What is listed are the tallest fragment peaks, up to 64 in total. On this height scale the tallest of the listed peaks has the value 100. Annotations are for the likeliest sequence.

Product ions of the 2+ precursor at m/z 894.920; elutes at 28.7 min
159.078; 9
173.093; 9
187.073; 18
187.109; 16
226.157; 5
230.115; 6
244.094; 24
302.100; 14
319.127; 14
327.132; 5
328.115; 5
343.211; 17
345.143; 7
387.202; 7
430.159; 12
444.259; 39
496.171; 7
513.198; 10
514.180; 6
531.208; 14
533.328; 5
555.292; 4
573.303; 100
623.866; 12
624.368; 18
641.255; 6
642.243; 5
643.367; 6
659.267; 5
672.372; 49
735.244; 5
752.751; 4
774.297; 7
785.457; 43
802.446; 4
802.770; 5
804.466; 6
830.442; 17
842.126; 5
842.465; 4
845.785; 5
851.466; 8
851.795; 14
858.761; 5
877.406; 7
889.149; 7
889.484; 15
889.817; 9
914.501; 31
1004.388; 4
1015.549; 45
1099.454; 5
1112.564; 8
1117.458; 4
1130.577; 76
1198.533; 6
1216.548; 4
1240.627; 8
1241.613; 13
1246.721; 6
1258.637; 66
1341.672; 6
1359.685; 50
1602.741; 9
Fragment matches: y2 at 187.109, y3 at 343.211, y4 at 444.259, y5 at 573.303, y6 at 672.372, y7 at 785.457, y8 at 914.501, y9 at 1015.549, y10 at 1130.577, y11 at 1258.637, y12 at 1359.685, b2 at 187.073, b3 at 302.100, b4 at 430.159, b5 at 531.208, b6 at 659.267, b7 at 774.297, b9 at 1004.388, b11 at 1216.548, b14 at 1602.741, y5-H2O at 555.292, y10-H2O at 1112.564, y11-H2O at 1240.627, y11-NH3 at 1241.613, y12-H2O at 1341.672, b5-H2O at 513.198, b5-NH3 at 514.180, b6-H2O at 641.255, b6-NH3 at 642.243, b10-H2O at 1099.454, b11-H2O at 1198.533, a2 at 159.078, internal QT at 230.115, internal DQ at 244.094, internal DQT-H2O at 327.132, internal DQT at 345.143, internal ETR at 387.202
Candidate peptides:
1. GEDQTQDTELVETRPA (confidence 99%)
Mods: none
Chemical formula: C72H117N21O32
Bond coverage: 13 of 15
Neutral mass: 1787.825 Da

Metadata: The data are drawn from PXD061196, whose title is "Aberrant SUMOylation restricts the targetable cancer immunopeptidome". Species of origin: Homo sapiens. Sample conditions: strain: Karpas-1106P; material: cells (cell line); health: primary mediastinal large B-cell lymphoma; extract: HLA class-I bound peptides (W6/32 immunopurification). Data were acquired on peptides that had not been treated with a protease. Instrument: Q Exactive, HCD.